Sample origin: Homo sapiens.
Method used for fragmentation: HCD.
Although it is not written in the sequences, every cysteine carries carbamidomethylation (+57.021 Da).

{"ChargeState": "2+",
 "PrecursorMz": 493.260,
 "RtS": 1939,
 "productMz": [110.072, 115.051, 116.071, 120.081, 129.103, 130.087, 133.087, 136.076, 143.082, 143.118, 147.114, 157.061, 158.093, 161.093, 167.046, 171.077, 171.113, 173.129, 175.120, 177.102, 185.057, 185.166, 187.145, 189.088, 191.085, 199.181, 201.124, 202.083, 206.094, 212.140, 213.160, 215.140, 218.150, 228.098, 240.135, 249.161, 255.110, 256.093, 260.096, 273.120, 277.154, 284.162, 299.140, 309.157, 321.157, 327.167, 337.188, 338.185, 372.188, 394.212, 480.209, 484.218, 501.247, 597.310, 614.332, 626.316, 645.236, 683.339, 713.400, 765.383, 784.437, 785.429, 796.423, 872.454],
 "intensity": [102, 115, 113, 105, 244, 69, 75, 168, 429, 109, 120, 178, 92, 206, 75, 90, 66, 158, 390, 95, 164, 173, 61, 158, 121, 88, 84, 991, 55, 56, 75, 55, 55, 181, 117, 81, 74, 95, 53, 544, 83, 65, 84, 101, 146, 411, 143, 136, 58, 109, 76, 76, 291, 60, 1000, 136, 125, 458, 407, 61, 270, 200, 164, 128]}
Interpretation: SNAVIYYR
How sure: near certain, 99%
Formula: C45H68N12O13
Intensity explained: 50%
Source protein: Kelch repeat and BTB domain-containing protein 4 (KBTBD4, Q9NVX7)
Position in protein: 361-368
Taxon: Homo sapiens
Precursor neutral mass: 984.505 Da
Order not fixed by the main ion series: S1-N2
Fragment matches:
136.076	imm. Y
143.118	int. AV-CO
158.093	y1-NH3
171.113	int. AV
175.120	y1
185.057	b2-NH3
185.166	int. VI-CO
202.083	b2
213.160	int. VI
249.161	int. IY-CO
255.110	b3-H2O
256.093	b3-NH3
273.120	b3
277.154	int. IY
321.157	y2-NH3
338.185	y2
372.188	b4
484.218	y3-NH3
501.247	y3
597.310	y4-NH3
614.332	y4
713.400	y5
784.437	y6